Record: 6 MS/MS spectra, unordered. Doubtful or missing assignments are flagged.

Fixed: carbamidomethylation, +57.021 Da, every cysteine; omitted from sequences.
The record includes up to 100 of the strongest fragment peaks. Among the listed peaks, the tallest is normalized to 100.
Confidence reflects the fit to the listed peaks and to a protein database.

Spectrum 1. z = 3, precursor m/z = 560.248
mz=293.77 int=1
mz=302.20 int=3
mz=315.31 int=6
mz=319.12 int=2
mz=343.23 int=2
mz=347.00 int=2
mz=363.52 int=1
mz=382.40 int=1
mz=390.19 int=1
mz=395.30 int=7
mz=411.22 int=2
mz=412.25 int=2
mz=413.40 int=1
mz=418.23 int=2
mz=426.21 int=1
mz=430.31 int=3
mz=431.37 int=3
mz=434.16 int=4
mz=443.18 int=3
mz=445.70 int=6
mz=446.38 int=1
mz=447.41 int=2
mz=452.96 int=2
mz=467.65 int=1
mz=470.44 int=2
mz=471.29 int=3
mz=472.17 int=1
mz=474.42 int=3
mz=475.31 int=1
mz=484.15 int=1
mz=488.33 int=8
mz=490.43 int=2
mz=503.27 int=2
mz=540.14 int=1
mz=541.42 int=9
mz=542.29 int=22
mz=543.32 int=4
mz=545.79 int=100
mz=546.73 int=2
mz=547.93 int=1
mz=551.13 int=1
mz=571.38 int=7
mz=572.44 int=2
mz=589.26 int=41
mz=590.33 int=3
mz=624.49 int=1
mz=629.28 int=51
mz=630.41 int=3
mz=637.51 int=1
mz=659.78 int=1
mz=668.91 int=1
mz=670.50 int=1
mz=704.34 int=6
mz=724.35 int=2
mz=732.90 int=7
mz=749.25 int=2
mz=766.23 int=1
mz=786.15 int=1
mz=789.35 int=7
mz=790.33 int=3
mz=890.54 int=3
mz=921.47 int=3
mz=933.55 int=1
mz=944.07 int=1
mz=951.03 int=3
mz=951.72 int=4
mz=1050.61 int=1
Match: TIQFVDWCPT[Phospho]GFK, 99%
Calculated monoisotopic mass: 1677.7262 Da
Ions assigned: y6^2+ at 395.30 | y4-H3PO4 at 434.16 | b7^2+ at 445.70 | y7^2+ at 488.33 | y8^2+ at 545.79 | b5-H2O at 571.38 | b5-H2O 13C at 572.44 | b5 at 589.26 | b5 13C at 590.33 | y5 at 629.28 | y5 13C at 630.41 | b6 at 704.34 | y11^2+ at 732.90 | b7 at 890.54

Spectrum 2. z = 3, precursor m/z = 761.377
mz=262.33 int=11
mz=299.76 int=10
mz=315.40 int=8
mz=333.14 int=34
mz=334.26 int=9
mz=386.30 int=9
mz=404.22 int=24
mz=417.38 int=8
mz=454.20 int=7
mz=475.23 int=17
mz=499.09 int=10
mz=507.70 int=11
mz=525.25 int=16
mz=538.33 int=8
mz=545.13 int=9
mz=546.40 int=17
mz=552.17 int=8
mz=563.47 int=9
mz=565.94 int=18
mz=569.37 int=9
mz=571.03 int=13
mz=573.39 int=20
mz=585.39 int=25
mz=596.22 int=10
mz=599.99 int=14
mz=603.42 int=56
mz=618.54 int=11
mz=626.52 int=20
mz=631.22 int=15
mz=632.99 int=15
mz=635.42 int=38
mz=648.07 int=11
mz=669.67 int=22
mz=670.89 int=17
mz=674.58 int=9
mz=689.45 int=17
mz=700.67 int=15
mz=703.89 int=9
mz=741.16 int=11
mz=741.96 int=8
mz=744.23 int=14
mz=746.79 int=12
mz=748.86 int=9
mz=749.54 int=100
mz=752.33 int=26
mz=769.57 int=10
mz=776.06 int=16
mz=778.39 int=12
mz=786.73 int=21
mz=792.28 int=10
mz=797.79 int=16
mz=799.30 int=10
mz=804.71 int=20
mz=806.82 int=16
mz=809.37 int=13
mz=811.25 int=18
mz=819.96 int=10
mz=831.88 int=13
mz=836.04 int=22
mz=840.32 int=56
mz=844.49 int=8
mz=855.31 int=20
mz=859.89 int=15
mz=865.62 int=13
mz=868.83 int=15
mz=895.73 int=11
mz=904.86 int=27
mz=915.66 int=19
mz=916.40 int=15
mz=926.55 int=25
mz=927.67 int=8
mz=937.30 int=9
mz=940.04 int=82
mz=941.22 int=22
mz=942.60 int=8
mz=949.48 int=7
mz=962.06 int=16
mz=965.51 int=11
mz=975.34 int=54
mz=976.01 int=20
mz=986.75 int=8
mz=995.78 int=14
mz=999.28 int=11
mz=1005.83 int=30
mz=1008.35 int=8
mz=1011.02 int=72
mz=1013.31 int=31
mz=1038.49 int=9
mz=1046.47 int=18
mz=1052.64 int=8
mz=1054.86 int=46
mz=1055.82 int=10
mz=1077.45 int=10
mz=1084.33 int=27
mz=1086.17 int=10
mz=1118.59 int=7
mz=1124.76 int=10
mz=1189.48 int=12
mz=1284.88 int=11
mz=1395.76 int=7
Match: SLS[Phospho]FGVASLAAPDVAAAAGAAAASR, 45%; or S[Phospho]LSFGVASLAAPDVAAAAGAAAASR, 35%; or SLSFGVAS[Phospho]LAAPDVAAAAGAAAASR, 20%
Ions assigned, assuming the first: y3 at 333.14 | y4 at 404.22 | b4-H3PO4 at 417.38 | y5 at 475.23 | y6 at 546.40 | y14^2+ or b13-H3PO4^2+ at 599.99 | y7 at 603.42 | y15^2+ at 635.42 | b16^2+ at 769.57 | b8-H2O at 811.25 | b19-H3PO4^2+ at 819.96 | b18^2+ at 840.32 | b9-H3PO4 at 844.49 | b19^2+ at 868.83 | b22-H3PO4^2+ at 926.55 | b21^2+ at 940.04 | b9 at 942.60 | b23-H3PO4^2+ at 962.06 | b22^2+ at 975.34 | b24-H3PO4^2+ at 1005.83 | b23^2+ at 1011.02 | b10 at 1013.31 | b24^2+ at 1054.86 | b11 at 1084.33 | b14 at 1395.76

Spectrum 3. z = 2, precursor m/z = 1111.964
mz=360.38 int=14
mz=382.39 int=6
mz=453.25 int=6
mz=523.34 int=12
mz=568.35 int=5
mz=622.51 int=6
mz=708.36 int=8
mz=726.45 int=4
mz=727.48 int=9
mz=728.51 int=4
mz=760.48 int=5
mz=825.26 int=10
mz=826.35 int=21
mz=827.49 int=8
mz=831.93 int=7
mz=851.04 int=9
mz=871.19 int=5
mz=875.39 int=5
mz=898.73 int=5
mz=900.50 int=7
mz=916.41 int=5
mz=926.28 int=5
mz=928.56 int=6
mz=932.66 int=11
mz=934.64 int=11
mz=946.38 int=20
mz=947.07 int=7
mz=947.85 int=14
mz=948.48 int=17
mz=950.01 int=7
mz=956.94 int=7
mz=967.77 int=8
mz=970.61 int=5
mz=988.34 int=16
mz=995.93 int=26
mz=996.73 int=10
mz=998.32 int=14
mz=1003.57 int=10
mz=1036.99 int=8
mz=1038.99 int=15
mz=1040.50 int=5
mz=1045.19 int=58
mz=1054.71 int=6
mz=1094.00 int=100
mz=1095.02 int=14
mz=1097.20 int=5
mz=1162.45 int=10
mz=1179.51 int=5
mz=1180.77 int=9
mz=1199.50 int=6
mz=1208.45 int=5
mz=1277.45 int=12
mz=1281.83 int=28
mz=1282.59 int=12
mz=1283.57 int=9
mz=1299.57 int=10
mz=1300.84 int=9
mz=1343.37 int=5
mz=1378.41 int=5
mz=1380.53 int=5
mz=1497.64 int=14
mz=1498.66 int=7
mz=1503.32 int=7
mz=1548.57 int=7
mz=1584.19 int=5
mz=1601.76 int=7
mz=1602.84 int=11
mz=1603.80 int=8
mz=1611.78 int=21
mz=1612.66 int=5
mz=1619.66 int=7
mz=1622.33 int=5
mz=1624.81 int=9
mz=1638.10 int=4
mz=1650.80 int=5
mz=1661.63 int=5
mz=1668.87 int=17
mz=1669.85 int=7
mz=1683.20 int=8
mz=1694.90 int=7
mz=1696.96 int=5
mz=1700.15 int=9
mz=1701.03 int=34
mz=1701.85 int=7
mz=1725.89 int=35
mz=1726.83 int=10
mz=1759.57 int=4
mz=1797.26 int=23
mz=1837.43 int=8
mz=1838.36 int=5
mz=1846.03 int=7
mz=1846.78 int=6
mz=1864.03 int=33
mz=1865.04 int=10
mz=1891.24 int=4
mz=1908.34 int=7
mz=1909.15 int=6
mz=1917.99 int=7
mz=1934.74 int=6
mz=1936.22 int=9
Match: AAAAAAAGGGGGYDS[Phospho]DEEVYAAAK, 95%
Calculated monoisotopic mass: 2221.9165 Da
Ions assigned: y4 at 360.38 | y5 at 523.34 | y6 at 622.51 | b11-H2O at 708.36 | b11 at 726.45 | b13-H2O at 928.56 | y19^2+ at 934.64 | b13 at 946.38 | y10 at 1162.45 | y11-H3PO4 at 1179.51 | y11 at 1277.45 | y13 at 1497.64 | y13 13C at 1498.66 | b18 at 1601.76 | b19-H3PO4 at 1602.84 | b19-H3PO4 13C at 1603.80 | y15 at 1611.78 | y15 13C at 1612.66 | y16-H2O at 1650.80 | y16 at 1668.87 | y16 13C at 1669.85 | b19 at 1701.03 | b19 13C at 1701.85 | y17 at 1725.89 | y17 13C at 1726.83 | b20-H2O at 1846.03 | b20 at 1864.03 | b20 13C at 1865.04 | b21 at 1934.74

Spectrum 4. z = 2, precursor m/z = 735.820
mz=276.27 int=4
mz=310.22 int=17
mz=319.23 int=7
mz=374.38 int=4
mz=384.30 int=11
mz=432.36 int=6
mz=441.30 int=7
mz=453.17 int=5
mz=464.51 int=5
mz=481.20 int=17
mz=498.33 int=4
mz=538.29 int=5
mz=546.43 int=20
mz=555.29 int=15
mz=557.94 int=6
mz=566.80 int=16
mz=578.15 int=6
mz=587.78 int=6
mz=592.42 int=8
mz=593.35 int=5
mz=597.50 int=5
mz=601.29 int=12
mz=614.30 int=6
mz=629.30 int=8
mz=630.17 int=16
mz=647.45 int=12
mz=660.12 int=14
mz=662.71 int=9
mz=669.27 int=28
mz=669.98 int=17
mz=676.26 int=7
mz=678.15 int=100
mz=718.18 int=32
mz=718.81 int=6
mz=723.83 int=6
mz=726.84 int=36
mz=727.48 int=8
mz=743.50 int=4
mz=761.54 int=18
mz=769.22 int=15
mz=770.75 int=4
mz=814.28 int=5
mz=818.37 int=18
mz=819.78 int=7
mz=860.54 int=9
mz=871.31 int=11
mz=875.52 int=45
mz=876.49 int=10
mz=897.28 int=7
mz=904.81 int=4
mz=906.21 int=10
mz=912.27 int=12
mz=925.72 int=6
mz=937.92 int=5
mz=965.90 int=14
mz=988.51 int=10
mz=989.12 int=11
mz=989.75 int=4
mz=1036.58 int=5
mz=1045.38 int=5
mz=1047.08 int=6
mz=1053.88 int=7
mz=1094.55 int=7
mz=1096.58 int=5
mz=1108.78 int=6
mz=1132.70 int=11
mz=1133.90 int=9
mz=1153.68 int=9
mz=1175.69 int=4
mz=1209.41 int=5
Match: NGS[Phospho]SGLGGGGTGGLGSR, 60%; or NGSS[Phospho]GLGGGGTGGLGSR, 35%
Ions assigned, assuming the first: y3 at 319.23 | y4 at 432.36 | b6-H3PO4 at 498.33 | y6 at 546.43 | b7-H3PO4 at 555.29 | y14^2+ at 566.80 | y7 at 647.45 | y16-H2O^2+ at 669.98 | precursor-H2O^2+ at 726.84 | y9-H2O at 743.50 | y9 at 761.54 | y10 at 818.37 | y11 at 875.52 | y11 13C at 876.49 | y12 at 988.51 | y14 at 1132.70 | y14 13C at 1133.90

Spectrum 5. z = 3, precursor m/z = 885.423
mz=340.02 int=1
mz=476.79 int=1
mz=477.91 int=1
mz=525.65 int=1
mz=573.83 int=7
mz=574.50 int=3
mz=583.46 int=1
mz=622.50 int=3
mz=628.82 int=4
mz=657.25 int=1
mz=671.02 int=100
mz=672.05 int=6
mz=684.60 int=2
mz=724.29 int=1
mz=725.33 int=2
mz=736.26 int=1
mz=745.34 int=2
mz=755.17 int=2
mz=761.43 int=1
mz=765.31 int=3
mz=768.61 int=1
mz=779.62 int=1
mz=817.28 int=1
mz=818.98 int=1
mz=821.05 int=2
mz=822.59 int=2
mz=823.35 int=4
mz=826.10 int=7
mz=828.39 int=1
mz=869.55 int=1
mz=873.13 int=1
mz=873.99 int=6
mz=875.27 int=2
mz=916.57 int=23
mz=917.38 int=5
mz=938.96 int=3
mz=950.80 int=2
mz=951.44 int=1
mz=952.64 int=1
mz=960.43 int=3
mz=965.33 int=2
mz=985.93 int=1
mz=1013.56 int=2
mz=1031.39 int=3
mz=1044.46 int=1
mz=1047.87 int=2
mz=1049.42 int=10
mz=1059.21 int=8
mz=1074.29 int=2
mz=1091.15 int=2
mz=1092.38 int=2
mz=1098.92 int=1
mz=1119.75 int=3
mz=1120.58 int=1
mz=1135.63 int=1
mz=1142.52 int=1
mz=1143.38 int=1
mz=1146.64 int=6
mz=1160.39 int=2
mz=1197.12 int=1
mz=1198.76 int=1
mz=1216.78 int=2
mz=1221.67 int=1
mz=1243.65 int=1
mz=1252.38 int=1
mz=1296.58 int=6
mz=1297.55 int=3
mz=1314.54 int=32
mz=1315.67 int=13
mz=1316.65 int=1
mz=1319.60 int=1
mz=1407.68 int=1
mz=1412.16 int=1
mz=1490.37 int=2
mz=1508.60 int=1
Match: DAPSS[Phospho]PTSPEPPAPPPPPPTPLWGGK, 85%; or DAPS[Phospho]SPTSPEPPAPPPPPPTPLWGGK, 10%
Calculated monoisotopic mass: 2653.2465 Da
Ions assigned, assuming the first: y13^2+ at 671.02 | b8-H3PO4 at 725.33 | b8 at 823.35 | y18^2+ at 916.57 | b10-H2O at 1031.39 | b10 at 1049.42 | y21^2+ at 1059.21 | y11 at 1146.64 | b13-H2O at 1296.58 | b13-H2O 13C at 1297.55 | b13 at 1314.54 | b13 13C at 1315.67

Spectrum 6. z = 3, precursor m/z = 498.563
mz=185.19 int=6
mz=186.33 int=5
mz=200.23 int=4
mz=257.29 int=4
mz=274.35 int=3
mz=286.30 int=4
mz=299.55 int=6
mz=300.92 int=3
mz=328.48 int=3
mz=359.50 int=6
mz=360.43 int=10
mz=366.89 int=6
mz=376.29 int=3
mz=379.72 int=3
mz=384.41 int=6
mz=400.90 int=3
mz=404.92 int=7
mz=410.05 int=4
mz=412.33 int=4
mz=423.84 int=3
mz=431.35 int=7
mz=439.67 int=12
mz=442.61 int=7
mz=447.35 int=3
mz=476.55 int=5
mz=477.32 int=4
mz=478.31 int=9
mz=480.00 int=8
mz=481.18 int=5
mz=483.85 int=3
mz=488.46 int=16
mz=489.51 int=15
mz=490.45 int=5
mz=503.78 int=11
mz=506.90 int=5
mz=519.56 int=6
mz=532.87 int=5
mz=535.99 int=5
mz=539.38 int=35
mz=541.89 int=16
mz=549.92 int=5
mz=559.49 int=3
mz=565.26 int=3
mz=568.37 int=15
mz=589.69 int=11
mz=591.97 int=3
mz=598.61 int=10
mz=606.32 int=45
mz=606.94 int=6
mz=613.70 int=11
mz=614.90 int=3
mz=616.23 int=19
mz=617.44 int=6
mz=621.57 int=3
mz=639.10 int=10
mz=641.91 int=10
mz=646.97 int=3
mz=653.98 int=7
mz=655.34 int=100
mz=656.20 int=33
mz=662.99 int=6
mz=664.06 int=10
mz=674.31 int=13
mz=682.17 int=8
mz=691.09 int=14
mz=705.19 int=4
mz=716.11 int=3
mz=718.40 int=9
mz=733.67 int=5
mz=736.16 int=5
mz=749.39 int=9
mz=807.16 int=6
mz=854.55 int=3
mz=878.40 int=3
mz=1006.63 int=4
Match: ANAPGS[Phospho]ASAAGAAGAAAK, 75%; or ANAPGSAS[Phospho]AAGAAGAAAK, 15%
Ions assigned, assuming the first: b3 at 257.29 | y4 at 360.43 | b10^2+ at 439.67 | y6 at 488.46 | b12^2+ at 503.78 | b13^2+ at 539.38 | y7 at 559.49 | y8-H2O at 598.61 | y8 at 616.23 | b16^2+ at 639.10 | y17-H3PO4^2+ at 662.99 | b17^2+ at 674.31 | b8-H2O at 718.40 | b10 at 878.40 | b12 at 1006.63

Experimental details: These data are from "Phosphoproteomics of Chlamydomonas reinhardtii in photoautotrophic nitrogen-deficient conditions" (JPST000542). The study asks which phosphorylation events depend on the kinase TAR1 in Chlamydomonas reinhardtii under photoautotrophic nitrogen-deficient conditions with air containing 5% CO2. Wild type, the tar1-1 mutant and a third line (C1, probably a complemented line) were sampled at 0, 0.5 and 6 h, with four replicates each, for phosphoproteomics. Cleaved with trypsin. Spectra were acquired on LTQ Orbitrap. Fragment masses are of low resolution, good to about 0.5 m/z.